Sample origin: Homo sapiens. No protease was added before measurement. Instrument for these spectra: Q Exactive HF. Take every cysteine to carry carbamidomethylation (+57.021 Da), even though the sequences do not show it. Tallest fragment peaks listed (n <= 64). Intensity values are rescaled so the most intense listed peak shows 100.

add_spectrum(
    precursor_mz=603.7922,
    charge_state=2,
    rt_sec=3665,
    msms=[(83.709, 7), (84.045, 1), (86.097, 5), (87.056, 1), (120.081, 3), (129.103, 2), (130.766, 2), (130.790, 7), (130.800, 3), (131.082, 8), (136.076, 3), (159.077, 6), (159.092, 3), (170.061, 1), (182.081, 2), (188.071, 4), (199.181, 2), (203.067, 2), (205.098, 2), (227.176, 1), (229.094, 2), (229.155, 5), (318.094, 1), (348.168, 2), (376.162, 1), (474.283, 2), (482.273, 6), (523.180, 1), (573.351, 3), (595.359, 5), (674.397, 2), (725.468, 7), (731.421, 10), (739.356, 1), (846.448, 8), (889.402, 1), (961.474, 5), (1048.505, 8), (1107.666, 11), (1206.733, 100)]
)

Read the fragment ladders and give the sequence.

For the precursor at m/z 603.7922 in charge state 2+, the neutral mass is 1205.570 Da.

Beginning at water plus a proton (19.018), read the y ions from the C-terminus:
y1 205.098: +186.080 = W
y3 474.283: +269.185 = a mass that would fit L/I + R
y4 573.351: +99.068 = V
y5 674.397: +101.046 = T
y6 731.421: +57.024 = G
y7 846.448: +115.027 = D
y8 961.474: +115.026 = D
y9 1048.505: +87.031 = S
MH+ minus the last y ion: 158.07 = a mass that would fit A + S, or G + T

b ladder (N-terminus first), start = proton (1.007):
b2 159.077: +158.070 = a mass that would fit A + S, or G + T
b? 889.402: +730.325 = a gap of unknown composition
Delta mass, final b ion to full peptide (MH+ minus water): 299.16 = a mass that would fit L/I + W

Across the two ladders, b 889.402 to the complement of y 474.283: 156.10 = R
Across the two ladders, b 889.402 to the complement of y 205.098: 113.08 = L/I

From these steps alone: [158.070]SDDGTVRLW. Read L as L or I.

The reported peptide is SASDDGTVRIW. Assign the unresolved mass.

158.070: SA, 158.069 by calculation
Its calculated mass is 1205.568 Da, and the precursor gives 1205.570.

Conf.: almost certain
Fragment matches: 205.098: y1, 474.283: y3, 573.351: y4, 674.397: y5, 731.421: y6, 846.448: y7, 961.474: y8, 1048.505: y9, 159.077: b2, 889.402: b9, 131.082: a2, 318.094: int(SDD), 86.097: immonium L/I, 159.092: immonium W